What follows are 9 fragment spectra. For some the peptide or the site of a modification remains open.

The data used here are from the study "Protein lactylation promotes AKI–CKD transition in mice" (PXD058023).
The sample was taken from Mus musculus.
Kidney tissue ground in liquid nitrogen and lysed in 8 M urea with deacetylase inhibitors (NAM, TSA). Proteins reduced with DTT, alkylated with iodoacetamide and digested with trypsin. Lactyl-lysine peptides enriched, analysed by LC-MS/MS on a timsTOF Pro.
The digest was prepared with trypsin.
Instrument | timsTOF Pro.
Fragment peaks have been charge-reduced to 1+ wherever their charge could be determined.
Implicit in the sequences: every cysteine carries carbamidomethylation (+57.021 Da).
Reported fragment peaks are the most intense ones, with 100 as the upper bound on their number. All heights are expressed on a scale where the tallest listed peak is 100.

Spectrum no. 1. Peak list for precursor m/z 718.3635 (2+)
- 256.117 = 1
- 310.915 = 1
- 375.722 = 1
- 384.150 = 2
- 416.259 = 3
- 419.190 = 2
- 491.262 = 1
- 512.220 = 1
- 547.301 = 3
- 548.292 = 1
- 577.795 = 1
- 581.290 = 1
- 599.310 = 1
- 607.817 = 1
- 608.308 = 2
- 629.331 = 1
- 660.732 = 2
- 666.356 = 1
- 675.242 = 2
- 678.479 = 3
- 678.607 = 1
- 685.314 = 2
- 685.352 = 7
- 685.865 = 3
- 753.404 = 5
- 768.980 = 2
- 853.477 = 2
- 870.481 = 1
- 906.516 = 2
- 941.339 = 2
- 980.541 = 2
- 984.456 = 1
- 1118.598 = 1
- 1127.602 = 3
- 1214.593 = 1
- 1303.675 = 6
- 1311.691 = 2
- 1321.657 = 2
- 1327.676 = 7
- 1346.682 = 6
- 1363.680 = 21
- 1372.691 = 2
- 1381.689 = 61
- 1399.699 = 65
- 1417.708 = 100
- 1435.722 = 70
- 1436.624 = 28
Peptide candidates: no peptide assigned

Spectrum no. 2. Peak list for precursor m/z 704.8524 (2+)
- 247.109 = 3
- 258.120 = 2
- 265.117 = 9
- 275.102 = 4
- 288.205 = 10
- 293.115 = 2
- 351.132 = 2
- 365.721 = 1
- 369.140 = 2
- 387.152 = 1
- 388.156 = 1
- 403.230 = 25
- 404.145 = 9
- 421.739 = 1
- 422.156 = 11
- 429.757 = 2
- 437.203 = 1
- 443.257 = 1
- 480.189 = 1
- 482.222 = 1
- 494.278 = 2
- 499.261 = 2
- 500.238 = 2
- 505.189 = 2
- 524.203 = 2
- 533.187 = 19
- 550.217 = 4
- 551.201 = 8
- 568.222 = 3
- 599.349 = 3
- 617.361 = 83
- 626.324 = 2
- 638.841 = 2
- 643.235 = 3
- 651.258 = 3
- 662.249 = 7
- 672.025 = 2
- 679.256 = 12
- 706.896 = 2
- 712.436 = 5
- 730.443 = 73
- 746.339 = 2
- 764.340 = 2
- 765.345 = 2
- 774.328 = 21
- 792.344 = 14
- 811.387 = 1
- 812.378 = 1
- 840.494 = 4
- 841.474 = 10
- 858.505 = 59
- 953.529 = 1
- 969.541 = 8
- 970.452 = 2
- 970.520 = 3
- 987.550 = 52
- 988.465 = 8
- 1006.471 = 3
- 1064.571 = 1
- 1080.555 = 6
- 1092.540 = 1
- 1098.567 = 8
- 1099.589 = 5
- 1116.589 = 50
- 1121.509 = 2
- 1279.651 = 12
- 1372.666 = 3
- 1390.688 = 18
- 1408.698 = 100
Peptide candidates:
1) EYEEQLISKNR | 50%
2) EEYEQLISKNR | 25%
These differ by one swap of neighbours.
Labelled peaks for the leading candidate:
- 265.117: a2
- 275.102: b2-H2O
- 293.115: b2
- 404.145: b3-H2O
- 422.156: b3
- 429.757: y7++
- 443.257: ISKN internal
- 494.278: y8++
- 533.187: b4-H2O
- 551.201: b4
- 599.349: y5-H2O
- 617.361: y5
- 651.258: a5
- 679.256: b5
- 712.436: y6-H2O
- 730.443: y6
- 764.340: a6
- 774.328: b6-H2O
- 792.344: b6
- 840.494: y7-H2O
- 841.474: y7-NH3
- 858.505: y7
- 969.541: y8-H2O
- 970.520: y8-NH3
- 987.550: y8
- 1098.567: y9-H2O
- 1099.589: y9-NH3
- 1116.589: y9
- 1279.651: y10
- 1408.698: precursor

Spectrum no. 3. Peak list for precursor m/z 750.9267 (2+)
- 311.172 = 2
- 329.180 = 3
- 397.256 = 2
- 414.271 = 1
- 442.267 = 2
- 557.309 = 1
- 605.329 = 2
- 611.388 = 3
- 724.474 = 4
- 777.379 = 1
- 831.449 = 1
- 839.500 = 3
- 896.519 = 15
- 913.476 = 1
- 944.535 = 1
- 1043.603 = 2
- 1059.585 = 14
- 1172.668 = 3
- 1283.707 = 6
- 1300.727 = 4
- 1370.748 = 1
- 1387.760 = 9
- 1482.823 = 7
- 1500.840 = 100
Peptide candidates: unknown

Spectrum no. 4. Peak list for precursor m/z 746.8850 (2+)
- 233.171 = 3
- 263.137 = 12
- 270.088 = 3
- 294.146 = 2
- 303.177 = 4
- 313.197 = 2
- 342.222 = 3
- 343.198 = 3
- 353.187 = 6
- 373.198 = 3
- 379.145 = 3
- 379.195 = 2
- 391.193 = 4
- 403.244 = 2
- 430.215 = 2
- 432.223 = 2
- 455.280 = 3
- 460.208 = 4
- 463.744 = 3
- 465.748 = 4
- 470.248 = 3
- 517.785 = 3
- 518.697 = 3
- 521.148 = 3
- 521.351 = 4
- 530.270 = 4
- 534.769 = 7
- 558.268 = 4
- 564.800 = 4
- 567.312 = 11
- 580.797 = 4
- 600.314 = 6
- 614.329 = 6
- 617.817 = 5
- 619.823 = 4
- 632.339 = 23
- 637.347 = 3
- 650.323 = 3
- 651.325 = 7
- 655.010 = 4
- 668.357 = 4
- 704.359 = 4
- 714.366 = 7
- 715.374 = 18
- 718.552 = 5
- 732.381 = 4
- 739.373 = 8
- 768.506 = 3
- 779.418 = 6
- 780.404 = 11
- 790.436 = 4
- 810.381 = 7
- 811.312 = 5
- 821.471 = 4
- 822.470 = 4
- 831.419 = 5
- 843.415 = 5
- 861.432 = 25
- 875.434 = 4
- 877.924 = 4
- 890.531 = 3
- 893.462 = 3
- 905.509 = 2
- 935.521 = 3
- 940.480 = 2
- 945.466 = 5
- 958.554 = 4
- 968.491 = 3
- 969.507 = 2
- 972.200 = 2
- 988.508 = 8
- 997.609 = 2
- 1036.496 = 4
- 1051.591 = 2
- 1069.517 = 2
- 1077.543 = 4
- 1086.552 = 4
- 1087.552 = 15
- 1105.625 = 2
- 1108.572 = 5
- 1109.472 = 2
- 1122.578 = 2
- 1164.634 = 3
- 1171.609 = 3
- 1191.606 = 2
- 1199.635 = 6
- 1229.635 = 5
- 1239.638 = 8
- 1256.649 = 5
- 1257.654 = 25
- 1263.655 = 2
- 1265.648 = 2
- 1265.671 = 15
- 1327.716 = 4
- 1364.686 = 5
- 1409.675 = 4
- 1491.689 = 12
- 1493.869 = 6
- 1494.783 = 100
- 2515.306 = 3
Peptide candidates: none found

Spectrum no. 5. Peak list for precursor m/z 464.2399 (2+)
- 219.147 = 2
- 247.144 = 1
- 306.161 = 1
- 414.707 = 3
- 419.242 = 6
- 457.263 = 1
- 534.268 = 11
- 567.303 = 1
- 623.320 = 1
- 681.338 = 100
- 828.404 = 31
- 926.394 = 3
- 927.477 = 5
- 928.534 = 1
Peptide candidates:
1) VFFDLMR | 95%
Labelled peaks:
- 219.147: a2
- 247.144: b2
- 306.161: y2
- 414.707: y6++
- 419.242: y3
- 534.268: y4
- 681.338: y5
- 828.404: y6
- 927.477: precursor

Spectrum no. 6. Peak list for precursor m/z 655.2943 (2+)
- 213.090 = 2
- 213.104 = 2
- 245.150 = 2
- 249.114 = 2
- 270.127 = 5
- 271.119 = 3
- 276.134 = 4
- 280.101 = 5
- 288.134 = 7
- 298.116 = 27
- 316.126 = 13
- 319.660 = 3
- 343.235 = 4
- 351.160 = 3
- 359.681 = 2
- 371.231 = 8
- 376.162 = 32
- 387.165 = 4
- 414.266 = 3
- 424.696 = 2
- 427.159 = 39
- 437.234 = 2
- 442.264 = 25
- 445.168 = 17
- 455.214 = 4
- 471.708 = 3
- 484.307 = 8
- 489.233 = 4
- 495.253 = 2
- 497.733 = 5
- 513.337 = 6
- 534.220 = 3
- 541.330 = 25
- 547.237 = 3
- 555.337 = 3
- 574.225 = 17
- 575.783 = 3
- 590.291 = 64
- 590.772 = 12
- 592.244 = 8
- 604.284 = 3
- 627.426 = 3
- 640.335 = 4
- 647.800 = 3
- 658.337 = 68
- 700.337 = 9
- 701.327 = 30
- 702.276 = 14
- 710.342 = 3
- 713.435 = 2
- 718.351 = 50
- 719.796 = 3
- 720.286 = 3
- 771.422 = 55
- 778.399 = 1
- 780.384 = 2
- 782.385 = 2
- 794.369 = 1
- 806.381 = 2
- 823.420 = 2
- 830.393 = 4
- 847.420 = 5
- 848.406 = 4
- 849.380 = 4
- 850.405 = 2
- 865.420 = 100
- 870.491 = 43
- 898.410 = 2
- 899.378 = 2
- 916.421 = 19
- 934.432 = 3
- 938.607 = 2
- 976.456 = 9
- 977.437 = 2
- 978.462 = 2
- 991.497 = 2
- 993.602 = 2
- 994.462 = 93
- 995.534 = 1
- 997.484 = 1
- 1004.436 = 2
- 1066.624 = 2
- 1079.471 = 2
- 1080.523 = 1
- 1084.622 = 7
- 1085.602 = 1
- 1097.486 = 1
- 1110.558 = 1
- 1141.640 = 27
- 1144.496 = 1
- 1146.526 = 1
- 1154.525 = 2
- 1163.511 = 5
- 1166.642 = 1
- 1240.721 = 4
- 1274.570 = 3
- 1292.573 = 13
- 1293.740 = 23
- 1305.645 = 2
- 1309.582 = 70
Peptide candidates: no confident match

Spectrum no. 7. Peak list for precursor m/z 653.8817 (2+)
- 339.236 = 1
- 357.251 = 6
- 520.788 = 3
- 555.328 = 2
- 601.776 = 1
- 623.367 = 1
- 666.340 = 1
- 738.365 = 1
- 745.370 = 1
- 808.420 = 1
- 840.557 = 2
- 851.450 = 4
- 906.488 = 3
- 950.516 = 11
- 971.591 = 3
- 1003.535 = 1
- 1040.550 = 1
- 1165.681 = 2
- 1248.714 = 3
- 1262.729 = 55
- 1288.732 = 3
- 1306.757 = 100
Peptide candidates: unidentified

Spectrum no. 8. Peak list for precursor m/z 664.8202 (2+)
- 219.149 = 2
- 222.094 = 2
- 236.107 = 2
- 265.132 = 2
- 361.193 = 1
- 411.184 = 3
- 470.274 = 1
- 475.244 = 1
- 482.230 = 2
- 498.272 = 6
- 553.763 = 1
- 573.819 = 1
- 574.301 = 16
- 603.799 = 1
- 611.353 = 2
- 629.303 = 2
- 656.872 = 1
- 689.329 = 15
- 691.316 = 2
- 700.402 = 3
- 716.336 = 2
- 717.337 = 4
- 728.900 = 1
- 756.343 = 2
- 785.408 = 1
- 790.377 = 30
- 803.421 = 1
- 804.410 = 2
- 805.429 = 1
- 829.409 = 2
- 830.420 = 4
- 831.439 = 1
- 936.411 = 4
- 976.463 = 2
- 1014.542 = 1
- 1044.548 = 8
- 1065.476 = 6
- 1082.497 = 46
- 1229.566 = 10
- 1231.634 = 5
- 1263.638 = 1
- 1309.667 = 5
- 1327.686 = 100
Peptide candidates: unknown

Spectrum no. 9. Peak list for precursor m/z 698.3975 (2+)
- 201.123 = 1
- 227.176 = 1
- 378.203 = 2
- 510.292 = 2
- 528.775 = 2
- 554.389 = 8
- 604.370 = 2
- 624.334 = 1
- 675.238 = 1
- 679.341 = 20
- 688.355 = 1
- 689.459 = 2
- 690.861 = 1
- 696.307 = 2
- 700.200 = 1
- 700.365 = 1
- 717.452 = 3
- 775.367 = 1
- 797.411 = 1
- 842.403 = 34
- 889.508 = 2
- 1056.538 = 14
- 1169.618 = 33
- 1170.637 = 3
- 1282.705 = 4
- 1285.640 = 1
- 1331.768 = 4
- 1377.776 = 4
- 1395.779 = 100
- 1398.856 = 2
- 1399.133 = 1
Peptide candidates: no peptide assigned